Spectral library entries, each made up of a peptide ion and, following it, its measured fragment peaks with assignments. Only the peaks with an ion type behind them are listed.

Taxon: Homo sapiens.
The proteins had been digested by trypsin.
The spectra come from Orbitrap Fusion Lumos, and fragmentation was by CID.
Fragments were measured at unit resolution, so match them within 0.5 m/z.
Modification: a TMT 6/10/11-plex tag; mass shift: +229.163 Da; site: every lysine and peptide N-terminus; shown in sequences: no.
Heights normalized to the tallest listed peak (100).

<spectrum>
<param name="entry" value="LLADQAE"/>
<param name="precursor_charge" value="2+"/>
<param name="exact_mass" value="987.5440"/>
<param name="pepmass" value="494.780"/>
<mz>347.02 456.17 462.14 485.77 527.18 528.27 642.19 643.24 770.29 771.32 823.28 824.32 841.32 842.49</mz>
<h>4 6 8 68 17 3 12 2 68 15 4 6 100 19</h>
<ann>"y3" "b2" "y4" "p-H2O^2" "b3" "b3 isotope" "b4" "b4 isotope" "b5" "b5 isotope" "b6-H2O" "b6-NH3" "b6" "b6 isotope"</ann>
</spectrum>
Confidence: near certain, 99%